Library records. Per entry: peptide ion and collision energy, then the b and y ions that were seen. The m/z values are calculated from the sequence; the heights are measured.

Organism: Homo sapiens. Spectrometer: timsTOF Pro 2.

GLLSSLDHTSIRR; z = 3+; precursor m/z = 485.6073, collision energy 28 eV
mz[284.197]=45 = b3
mz[385.225]=1000 = y6++
mz[442.738]=188 = y7++
mz[444.304]=98 = y3
mz[499.281]=237 = y8++
mz[531.336]=112 = y4
mz[542.797]=741 = y9++
mz[562.801]=192 = b11++
mz[571.345]=49 = b6
mz[586.313]=964 = y10++
mz[632.384]=179 = y5
mz[642.855]=540 = y11++
mz[769.443]=54 = y6
mz[884.470]=116 = y7

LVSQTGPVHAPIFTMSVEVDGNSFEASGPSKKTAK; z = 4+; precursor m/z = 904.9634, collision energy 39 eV
mz[319.198]=427 = y3
mz[452.267]=978 = y9++
mz[460.253]=551 = b9++
mz[487.785]=697 = y10++
mz[544.298]=405 = b11++
mz[552.306]=899 = y11++
mz[575.388]=112 = y5
mz[600.840]=573 = b12++
mz[669.357]=1000 = y13++
mz[724.898]=292 = b14++
mz[726.378]=472 = y14++
mz[754.889]=641 = y15++
mz[812.402]=540 = y16++
mz[816.494]=124 = y8
mz[833.935]=112 = b16++
mz[861.936]=989 = y17++
mz[883.469]=270 = b17++
mz[919.500]=236 = b9
mz[926.458]=494 = y18++
mz[947.990]=584 = b18++
mz[974.563]=540 = y10
mz[975.992]=292 = y19++
mz[990.537]=449 = b10
mz[1019.508]=528 = y20++
mz[1055.038]=393 = b20++
mz[1085.028]=281 = y21++
mz[1103.605]=303 = y11
mz[1135.552]=371 = y22++
mz[1200.674]=236 = b12
mz[1209.086]=562 = y23++
mz[1250.674]=281 = y12
mz[1314.155]=438 = y25++
mz[1347.742]=247 = b13
mz[1448.790]=719 = b14
mz[1579.830]=124 = b15

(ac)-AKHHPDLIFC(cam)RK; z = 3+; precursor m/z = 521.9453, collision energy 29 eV
mz[305.660]=446 = y4++
mz[362.202]=199 = y5++
mz[364.677]=380 = b6++
mz[418.744]=241 = y6++
mz[421.219]=72 = b7++
mz[463.245]=506 = y3
mz[476.258]=289 = y7++
mz[477.761]=398 = b8++
mz[516.268]=488 = b4
mz[524.784]=265 = y8++
mz[593.313]=416 = y9++
mz[610.313]=1000 = y4
mz[661.843]=398 = y10++
mz[709.362]=187 = b11++
mz[723.397]=277 = y5
mz[728.347]=301 = b6
mz[836.481]=259 = y6
mz[841.432]=181 = b7
mz[951.508]=157 = y7
mz[1048.561]=60 = y8

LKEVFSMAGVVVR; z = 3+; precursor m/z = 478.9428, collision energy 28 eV
mz[236.666]=287 = y4++
mz[242.186]=194 = b2
mz[274.187]=159 = y2
mz[371.229]=149 = b3
mz[373.256]=266 = y3
mz[472.324]=204 = y4
mz[529.346]=1000 = y5
mz[600.383]=741 = y6
mz[617.366]=114 = b5
mz[704.398]=260 = b6
mz[731.423]=86 = y7
mz[818.455]=260 = y8
mz[835.438]=52 = b7
mz[963.497]=97 = b9

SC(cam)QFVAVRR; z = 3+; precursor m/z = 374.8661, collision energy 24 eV
mz[175.119]=1000 = y1
mz[374.235]=500 = y6++
mz[430.288]=193 = y3
mz[438.264]=790 = y7++
mz[501.326]=316 = y4
mz[518.279]=193 = y8++
mz[600.394]=307 = y5
mz[622.265]=211 = b5
mz[875.521]=88 = y7

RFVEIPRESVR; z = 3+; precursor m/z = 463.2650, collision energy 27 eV
mz[304.177]=385 = b2
mz[403.245]=231 = b3
mz[428.754]=231 = y7++
mz[490.262]=365 = y4
mz[493.275]=269 = y8++
mz[514.288]=289 = b8++
mz[532.288]=1000 = b4
mz[542.809]=404 = y9++
mz[557.804]=481 = b9++
mz[607.338]=308 = b10++
mz[616.343]=664 = y10++
mz[645.372]=106 = b5
mz[646.363]=115 = y5

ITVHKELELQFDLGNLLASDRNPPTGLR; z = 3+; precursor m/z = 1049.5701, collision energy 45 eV
mz[451.266]=306 = b4
mz[455.764]=541 = y8++
mz[579.361]=271 = b5
mz[708.404]=577 = b6
mz[790.929]=459 = y15++
mz[821.488]=800 = b7
mz[847.471]=917 = y16++
mz[910.522]=271 = y8
mz[950.531]=129 = b8
mz[978.518]=1000 = y18++
mz[1042.548]=294 = y19++
mz[1061.581]=129 = b19++
mz[1099.090]=494 = y20++
mz[1197.145]=118 = b21++
mz[1220.153]=776 = y22++
mz[1284.674]=659 = y23++
mz[1296.702]=400 = y12
mz[1338.742]=118 = b11
mz[1348.722]=306 = y24++
mz[1351.219]=306 = b24++
mz[1401.743]=424 = b25++
mz[1566.853]=118 = b13
mz[1693.934]=129 = y16

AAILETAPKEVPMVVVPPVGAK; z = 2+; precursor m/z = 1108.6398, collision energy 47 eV
mz[471.293]=1000 = y5
mz[568.345]=780 = y6
mz[667.414]=420 = y7
mz[1093.644]=200 = y11
mz[1546.903]=580 = y15

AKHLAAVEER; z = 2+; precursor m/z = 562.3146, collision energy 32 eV
mz[304.162]=351 = y2
mz[337.198]=411 = b3
mz[433.204]=286 = y3
mz[450.282]=125 = b4
mz[521.319]=143 = b5
mz[532.273]=71 = y4
mz[603.310]=220 = y5
mz[674.347]=1000 = y6
mz[787.431]=780 = y7
mz[924.490]=131 = y8

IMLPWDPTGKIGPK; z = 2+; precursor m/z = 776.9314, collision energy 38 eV
mz[245.132]=563 = b2
mz[358.216]=1000 = b3
mz[756.375]=437 = b6
mz[797.488]=115 = y8
mz[912.515]=425 = y9
mz[1098.594]=126 = y10
mz[1195.647]=494 = y11
mz[1252.676]=287 = b11

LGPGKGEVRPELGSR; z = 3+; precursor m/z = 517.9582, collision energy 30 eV
mz[329.680]=148 = y6++
mz[432.257]=44 = y4
mz[447.761]=88 = b9++
mz[457.264]=286 = y8++
mz[521.786]=125 = y9++
mz[550.296]=1000 = y10++
mz[614.344]=458 = y11++
mz[639.346]=165 = b7
mz[642.855]=357 = y12++
mz[658.352]=148 = y6
mz[691.381]=209 = y13++
mz[719.892]=98 = y14++
mz[1120.611]=128 = b11

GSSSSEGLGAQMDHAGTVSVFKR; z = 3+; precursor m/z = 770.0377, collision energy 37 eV
mz[802.404]=436 = y15++
mz[858.946]=182 = y16++
mz[887.457]=218 = y17++
mz[893.520]=200 = y8
mz[964.557]=255 = y9
mz[995.494]=618 = y19++
mz[1039.010]=1000 = y20++

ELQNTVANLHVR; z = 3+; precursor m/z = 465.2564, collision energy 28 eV
mz[262.669]=265 = y4++
mz[274.187]=222 = y2
mz[319.690]=854 = y5++
mz[355.209]=342 = y6++
mz[404.743]=632 = y7++
mz[411.246]=607 = y3
mz[524.330]=735 = y4
mz[638.373]=205 = y5
mz[709.410]=1000 = y6
mz[808.479]=265 = y7
mz[909.526]=188 = y8
mz[1023.569]=273 = y9